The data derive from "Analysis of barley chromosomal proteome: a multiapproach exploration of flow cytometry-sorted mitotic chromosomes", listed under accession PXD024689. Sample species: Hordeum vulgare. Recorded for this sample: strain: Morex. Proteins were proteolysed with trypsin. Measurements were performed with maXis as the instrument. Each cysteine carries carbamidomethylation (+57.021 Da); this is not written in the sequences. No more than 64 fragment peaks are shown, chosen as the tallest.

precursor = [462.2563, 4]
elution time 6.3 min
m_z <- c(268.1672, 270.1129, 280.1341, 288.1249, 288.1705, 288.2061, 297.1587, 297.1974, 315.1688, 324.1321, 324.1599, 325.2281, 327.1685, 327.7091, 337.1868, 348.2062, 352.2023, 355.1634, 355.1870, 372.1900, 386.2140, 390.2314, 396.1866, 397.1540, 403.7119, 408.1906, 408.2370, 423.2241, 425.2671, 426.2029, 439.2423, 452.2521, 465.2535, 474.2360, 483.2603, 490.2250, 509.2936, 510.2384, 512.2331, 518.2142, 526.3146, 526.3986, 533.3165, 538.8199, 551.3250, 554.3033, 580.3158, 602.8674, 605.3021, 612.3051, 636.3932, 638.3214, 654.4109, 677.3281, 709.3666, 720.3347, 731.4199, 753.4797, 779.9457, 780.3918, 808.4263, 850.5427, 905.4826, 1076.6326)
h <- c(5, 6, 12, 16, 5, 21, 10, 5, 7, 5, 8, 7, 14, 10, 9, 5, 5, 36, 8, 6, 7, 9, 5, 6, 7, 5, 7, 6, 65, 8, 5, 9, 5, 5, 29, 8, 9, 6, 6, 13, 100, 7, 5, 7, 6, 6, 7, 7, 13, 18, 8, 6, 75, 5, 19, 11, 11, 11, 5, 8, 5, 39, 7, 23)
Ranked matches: {"SEAPAGEKPEPVKTHLR": 0.99}
Modifications: none
Backbone bonds with an ion: 9 of 16
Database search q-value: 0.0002
Species: Hordeum vulgare
Observed mass: 1844.996 Da
Labelled peaks:
* 270.11 = b3-H2O
* 288.12 = b3
* 288.21 = y2
* 297.16 = internal APAG
* 315.17 = internal GEK
* 324.16 = internal PEP
* 325.23 = internal PVK
* 327.71 = y5++
* 352.20 = internal THL
* 355.16 = internal PAGE
* 408.24 = y3-NH3
* 425.27 = y3
* 452.25 = internal KPEP
* 483.26 = internal PAGEK
* 490.23 = b10-NH3++
* 509.29 = y4-NH3
* 526.31 = y4
* 538.82 = y9++
* 551.33 = internal PEPVK
* 580.32 = internal PAGEKP
* 602.87 = y10++
* 654.41 = y5
* 731.42 = y13++
* 753.48 = y6
* 779.95 = y14++
* 1076.63 = y9